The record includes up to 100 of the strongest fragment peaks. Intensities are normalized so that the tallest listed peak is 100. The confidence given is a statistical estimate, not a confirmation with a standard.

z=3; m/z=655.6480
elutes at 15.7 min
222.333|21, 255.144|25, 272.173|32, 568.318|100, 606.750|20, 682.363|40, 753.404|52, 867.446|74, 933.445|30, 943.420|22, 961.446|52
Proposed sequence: QGSRPSSSSSHNANPAQPR 90%
Modifications: none; Elemental formula: C77H125N31O30; Monoisotopic mass: 1963.9209 Da; Precursor error: +0.7 ppm; Explained intensity: 91%; Backbone bonds with an ion: 6 of 18; Protein match: Pneumococcal histidine triad protein D (phtD, A0A0H2ZP82); Observed mass: 1963.922 Da
Ions assigned:
ion	m/z
y2 +PR	272.173
y5 +PAQ	568.318
y6 +N	682.363
y7 +A	753.404
y8 +N	867.446
b10	961.446
y2-NH3	255.144
b10-H2O	943.420
a10	933.445

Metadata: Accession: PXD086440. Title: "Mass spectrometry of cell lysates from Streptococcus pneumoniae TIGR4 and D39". The study's record names Streptococcus pneumoniae TIGR4 and Streptococcus pneumoniae D39. The sample: strain: D39; genotype: wild type; material: cell lysate; extract: size-exclusion fractions 4-5, >10 kDa, SDS-PAGE band. Protease used: trypsin. The spectra were recorded on Q Exactive HF.